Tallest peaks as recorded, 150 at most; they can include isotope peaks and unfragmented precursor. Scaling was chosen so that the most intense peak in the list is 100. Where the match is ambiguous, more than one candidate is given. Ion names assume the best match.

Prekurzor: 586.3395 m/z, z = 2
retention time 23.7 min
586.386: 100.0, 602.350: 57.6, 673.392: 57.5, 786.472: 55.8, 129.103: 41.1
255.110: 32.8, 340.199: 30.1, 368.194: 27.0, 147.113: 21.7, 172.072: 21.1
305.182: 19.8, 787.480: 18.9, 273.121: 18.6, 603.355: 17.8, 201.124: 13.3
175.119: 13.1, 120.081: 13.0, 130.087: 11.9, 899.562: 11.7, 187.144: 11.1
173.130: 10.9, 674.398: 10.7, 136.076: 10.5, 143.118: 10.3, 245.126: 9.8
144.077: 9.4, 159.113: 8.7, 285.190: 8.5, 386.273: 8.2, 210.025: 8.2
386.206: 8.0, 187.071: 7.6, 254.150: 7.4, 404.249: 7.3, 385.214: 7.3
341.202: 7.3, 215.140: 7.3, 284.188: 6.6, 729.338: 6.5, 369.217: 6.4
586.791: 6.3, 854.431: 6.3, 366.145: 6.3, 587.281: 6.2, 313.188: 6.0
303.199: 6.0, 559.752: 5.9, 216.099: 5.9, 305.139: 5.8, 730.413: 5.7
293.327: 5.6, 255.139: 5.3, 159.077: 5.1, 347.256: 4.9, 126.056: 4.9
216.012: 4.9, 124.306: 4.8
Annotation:
* 602.350 = y6
* 673.392 = y7
* 786.472 = y8
* 129.103 = y1-H2O
* 255.110 = b3-H2O
* 368.194 = b4-H2O
* 147.113 = y1
* 172.072 = b2
* 305.182 = y3
* 787.480 = y8 13C
* 273.121 = b3
* 603.355 = y6 13C
* 201.124 = y2-NH3
* 130.087 = y1-NH3
* 899.562 = y9
* 187.144 = internal TI-CO
* 674.398 = y7 13C
* 245.126 = a3
* 144.077 = a2
* 386.206 = b4
* 404.249 = y4
* 215.140 = internal TI
* 369.217 = internal APTV
* 159.077 = internal GT
Suggested sequence: (+57.02)-GGTILAPTVSAK
Estimated confidence: 70%
Close rivals: none in contention
Observed mass: 1170.664 Da

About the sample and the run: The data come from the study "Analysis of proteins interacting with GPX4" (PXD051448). Derived from Homo sapiens. Sample details: strain: HEK293T; material: cell lysate; genotype: overexpression of Flag-GPX4; extract: anti-Flag immunoprecipitation. Proteins were digested with trypsin. For these measurements the instrument was LTQ Orbitrap and fragmentation was done by HCD.